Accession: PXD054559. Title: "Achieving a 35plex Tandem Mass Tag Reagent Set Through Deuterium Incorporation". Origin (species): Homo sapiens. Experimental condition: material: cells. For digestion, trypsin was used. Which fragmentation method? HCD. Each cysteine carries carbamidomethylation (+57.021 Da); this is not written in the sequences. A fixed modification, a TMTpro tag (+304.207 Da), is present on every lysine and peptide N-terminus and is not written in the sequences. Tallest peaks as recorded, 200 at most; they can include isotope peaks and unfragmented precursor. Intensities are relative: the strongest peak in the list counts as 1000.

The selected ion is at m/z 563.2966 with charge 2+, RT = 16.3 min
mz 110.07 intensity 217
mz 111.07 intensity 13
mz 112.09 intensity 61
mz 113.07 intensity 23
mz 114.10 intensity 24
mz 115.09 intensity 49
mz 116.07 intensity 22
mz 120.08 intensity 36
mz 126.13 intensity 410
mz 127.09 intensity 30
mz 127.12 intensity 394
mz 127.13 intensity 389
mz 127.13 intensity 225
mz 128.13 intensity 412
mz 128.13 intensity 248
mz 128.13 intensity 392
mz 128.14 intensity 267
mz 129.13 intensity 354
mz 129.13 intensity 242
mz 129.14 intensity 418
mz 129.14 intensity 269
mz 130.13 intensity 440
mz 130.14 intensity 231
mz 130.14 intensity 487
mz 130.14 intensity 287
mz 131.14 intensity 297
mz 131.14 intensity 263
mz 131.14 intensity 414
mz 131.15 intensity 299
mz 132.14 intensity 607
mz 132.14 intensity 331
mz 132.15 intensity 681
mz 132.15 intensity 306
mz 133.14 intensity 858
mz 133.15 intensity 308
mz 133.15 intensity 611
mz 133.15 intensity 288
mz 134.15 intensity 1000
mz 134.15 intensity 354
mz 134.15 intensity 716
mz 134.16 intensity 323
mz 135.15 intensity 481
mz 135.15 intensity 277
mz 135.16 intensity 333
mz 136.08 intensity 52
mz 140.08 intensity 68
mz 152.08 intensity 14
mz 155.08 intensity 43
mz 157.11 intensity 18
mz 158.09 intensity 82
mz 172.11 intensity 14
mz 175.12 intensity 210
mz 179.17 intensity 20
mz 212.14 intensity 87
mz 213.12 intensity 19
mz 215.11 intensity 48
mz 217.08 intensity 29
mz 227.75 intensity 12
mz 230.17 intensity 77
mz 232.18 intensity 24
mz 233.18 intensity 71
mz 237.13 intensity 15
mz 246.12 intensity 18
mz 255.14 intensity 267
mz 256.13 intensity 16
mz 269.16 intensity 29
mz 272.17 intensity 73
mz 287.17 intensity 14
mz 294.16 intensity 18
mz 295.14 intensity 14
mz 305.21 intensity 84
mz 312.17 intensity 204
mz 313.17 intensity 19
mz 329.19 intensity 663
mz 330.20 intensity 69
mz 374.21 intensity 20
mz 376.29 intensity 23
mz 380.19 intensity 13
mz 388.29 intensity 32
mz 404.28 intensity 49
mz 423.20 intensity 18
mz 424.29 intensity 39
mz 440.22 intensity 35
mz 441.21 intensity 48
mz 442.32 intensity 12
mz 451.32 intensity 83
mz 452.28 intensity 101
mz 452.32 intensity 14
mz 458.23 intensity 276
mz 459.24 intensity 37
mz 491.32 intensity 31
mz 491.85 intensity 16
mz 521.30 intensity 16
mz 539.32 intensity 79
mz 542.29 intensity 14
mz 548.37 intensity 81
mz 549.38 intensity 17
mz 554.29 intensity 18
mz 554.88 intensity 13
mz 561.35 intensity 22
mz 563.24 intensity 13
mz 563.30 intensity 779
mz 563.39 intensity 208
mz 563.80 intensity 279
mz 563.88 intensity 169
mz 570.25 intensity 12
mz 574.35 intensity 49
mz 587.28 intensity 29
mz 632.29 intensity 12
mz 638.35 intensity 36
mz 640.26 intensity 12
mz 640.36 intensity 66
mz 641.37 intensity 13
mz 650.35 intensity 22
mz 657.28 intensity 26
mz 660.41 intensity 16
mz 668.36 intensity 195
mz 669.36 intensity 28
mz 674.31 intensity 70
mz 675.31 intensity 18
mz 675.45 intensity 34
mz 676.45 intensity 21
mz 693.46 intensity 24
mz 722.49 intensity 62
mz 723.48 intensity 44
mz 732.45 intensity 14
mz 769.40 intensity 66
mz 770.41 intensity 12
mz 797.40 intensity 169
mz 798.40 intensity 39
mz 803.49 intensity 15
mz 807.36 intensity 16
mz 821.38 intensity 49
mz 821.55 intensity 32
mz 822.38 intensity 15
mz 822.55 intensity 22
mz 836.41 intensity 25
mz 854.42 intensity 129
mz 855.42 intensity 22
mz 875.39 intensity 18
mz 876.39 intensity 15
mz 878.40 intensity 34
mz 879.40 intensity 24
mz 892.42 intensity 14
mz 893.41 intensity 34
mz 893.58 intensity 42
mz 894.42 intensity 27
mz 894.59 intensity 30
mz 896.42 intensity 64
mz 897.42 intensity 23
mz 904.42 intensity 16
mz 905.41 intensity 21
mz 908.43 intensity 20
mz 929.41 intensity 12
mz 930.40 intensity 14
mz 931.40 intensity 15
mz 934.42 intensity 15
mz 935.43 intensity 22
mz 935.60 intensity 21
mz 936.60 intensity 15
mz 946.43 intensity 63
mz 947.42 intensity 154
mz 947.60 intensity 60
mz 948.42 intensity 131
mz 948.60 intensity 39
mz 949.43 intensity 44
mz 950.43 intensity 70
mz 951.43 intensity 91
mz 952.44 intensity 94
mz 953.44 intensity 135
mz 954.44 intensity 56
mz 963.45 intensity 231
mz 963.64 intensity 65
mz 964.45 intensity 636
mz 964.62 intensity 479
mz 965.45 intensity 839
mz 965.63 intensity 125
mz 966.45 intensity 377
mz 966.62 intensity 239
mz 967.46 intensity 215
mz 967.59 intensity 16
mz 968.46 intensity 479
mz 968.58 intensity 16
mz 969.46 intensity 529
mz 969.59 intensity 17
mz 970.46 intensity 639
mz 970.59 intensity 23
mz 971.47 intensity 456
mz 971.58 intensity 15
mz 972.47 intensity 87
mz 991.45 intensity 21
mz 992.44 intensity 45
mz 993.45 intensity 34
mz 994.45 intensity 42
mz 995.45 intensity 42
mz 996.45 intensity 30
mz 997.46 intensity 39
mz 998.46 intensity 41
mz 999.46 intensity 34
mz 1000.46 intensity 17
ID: FSEEGPR
Est. probability: 0.99
Formula: C43[13C]7H77N11[15N]2O16 | Bond coverage: 6 of 6 | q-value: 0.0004
Assignments:
mz,ion
175.12,y1 +R
272.17,y2 +P
329.19,y3 +G
458.23,y4 +E
587.28,y5 +E
674.31,y6 +S
452.28,b1 +F
539.32,b2 +S
668.36,b3 +E
797.40,b4 +E
854.42,b5 +G
157.11,y1-18
158.09,y1-17
255.14,y2-17
312.17,y3-17
440.22,y4-18
441.21,y4-17
570.25,y5-17
657.28,y6-17
521.30,b2-18
650.35,b3-18
836.41,b5-18
424.29,a1
640.36,a3
769.40,a4
554.29,prec-18(2+)
563.30,prec(2+)
112.09,imm R-17
120.08,imm F
305.21,tag ion
126.13,reporter
127.12,reporter
127.13,reporter
127.13,reporter
128.13,reporter
128.13,reporter
128.13,reporter
128.14,reporter
129.13,reporter
129.13,reporter
129.14,reporter
129.14,reporter
130.13,reporter
130.14,reporter
130.14,reporter
130.14,reporter
131.14,reporter
131.14,reporter
131.14,reporter
131.15,reporter
132.14,reporter
132.14,reporter
132.15,reporter
132.15,reporter
133.14,reporter
133.15,reporter
133.15,reporter
133.15,reporter
134.15,reporter
134.15,reporter
134.15,reporter
134.16,reporter
135.15,reporter
135.15,reporter
135.16,reporter
313.17,y3-17 M+1
330.20,y3 M+1
459.24,y4 M+1
563.80,prec(2+) M+1
641.37,a3 M+1
669.36,b3 M+1
675.31,y6 M+1
770.41,a4 M+1
798.40,b4 M+1
855.42,b5 M+1